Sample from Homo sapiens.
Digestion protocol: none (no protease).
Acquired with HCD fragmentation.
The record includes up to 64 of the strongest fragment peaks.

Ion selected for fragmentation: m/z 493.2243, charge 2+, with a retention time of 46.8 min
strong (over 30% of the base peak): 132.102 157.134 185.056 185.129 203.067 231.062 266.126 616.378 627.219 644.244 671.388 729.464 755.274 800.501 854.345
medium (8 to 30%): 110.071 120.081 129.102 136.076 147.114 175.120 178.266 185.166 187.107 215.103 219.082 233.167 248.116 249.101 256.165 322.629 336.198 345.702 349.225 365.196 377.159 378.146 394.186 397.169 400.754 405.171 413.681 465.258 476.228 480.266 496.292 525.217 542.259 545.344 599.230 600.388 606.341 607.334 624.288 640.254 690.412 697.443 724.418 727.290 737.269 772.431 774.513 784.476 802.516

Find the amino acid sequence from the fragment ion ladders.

With a charge of 2+, the precursor at m/z 493.2243 amounts to 984.434 Da as a neutral molecule.

Start at 1.007 (a proton) and follow the b series from the N-terminus:
b2 231.062: +230.055 = a gap consistent with D + D
b(n) 627.219: +396.157 = an unassigned stretch
b(n) 755.274: +128.055 = Q
b(n) 854.345: +99.071 = V
Going from the last b ion to the whole peptide (MH+ minus water): 113.09 = L/I

Sequence with mass gaps: [230.055][396.157]QVL. Each L may be isoleucine.

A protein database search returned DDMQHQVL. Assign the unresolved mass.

DD weighs 230.054, for the gap of 230.055.
MQH weighs 396.158, for the gap of 396.157.
Whole peptide: calculated 984.433 Da, measured 984.434.

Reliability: probable
Peak labels: Imm-H 110.071 | y1 132.102 | a2 203.067 | b2 231.062 | int. HQV 365.196 | b6 2+ 378.146 | int. QHQ 394.186 | int. MQH 397.169 | y4 496.292 | a5 599.230 | b5 627.219 | b6-H2O 737.269 | b6 755.274 | b7 854.345